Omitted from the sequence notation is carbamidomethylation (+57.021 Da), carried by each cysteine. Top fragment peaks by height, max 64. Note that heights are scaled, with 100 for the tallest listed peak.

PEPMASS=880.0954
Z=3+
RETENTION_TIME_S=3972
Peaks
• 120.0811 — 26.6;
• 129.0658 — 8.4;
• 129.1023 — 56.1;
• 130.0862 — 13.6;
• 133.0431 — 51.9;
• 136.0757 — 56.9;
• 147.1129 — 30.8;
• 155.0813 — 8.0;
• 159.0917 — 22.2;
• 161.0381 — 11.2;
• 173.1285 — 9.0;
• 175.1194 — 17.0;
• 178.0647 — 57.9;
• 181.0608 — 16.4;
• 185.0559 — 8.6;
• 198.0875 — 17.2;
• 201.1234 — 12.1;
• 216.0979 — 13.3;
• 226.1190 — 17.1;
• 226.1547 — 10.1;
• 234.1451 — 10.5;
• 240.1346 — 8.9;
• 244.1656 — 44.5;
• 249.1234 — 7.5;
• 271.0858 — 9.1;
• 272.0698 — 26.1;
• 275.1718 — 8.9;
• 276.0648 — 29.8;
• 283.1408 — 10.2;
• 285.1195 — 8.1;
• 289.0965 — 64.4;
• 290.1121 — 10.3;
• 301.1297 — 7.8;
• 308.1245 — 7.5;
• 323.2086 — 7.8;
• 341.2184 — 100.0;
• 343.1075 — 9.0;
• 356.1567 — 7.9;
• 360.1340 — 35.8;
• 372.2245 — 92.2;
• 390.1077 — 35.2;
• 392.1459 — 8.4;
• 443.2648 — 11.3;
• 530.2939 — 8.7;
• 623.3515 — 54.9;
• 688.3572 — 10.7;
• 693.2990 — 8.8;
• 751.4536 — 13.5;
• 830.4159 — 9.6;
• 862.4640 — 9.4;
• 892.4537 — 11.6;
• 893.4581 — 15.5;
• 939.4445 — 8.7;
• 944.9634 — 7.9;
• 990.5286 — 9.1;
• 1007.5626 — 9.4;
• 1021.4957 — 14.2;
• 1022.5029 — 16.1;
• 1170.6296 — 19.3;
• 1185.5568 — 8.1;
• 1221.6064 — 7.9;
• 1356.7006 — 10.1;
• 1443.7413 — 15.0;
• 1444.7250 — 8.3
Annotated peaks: y3+ at 341.2184, b2+ at 289.0965, imm(Y) at 136.0757, y1-H2O+ at 129.1023, y6+ at 623.3515, a1+ at 133.0431, y2+ at 244.1656, b3+ at 360.1340, y1+ at 147.1129, b2-NH3+ at 272.0698, imm(W) at 159.0917, y10+ at 1170.6296, internal SQ-H2O at 198.0875, internal QP at 226.1190, y12+ at 1443.7413, y1-NH3+ at 130.0862, y7+ at 751.4536, internal SQ at 216.0979, internal SI at 201.1234, internal GSY-H2O at 290.1121, internal PGQ at 283.1408, y11+ at 1356.7006, y2-H2O+ at 226.1547, y9+ at 1007.5626, y9-NH3+ at 990.5286, b2-H2O+ at 271.0858, internal SI-CO at 173.1285, b3-NH3+ at 343.1075, internal PG at 155.0813, y3-H2O+ at 323.2086, internal GSY at 308.1245
Likeliest peptide: CQASQSIGSYLSWYQQKPGQPPK
ID confidence: 99%
Calculated mass: 2637.2646 Da
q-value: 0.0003
Likely also present: CDNFSIEGFGTSAPGAK [z=2] - y3+ at 275.1718, b2+ at 276.0648, y4+ at 372.2245, b3+ at 390.1077, y5+ at 443.2648, y6+ at 530.2939, y10+ at 892.4537, y11+ at 1021.4957, y13+ at 1221.6064

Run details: The sample was digested using trypsin. Note that the instrument was Q Exactive.